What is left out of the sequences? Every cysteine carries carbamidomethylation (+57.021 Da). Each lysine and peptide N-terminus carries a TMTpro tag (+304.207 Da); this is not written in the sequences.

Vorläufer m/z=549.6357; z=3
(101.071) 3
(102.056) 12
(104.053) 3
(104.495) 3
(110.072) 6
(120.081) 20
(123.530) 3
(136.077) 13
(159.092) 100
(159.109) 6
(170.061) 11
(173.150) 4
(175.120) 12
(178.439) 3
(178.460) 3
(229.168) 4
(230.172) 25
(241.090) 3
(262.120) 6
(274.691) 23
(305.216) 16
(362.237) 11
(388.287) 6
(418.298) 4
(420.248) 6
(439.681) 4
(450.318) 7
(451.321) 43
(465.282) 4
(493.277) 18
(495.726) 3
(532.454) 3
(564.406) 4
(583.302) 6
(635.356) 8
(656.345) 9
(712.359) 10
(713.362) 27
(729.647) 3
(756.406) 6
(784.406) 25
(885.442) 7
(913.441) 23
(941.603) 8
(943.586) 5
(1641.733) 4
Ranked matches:
- GMYGAEWPK (firm)
Molecular formula: C64[13C]14H117N13[15N]4O19S
Calculated monoisotopic mass: 1645.8783 Da
Bonds covered: 8 of 8
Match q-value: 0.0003
From protein: Glycolipid transfer protein (Gltp, Q9JL62)
Residues: 79-87
Residues the ladder does not order: none
Peak labels: imm. E (102.056) | imm. M (104.053) | imm. Y (136.077) | imm. W (159.092) | y2^2 (274.691) | tag ion (305.216) | b1 (362.237) | y1 (451.321) | a2 (465.282) | b2 (493.277) | b3 (656.345) | b4 (713.362) | a5 (756.406) | b5 (784.406) | b6 (913.441)

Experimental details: Material from Mus musculus was analysed. Sample details: material: medial prefrontal cortex. Digested with trypsin. MS used: Orbitrap Fusion Lumos.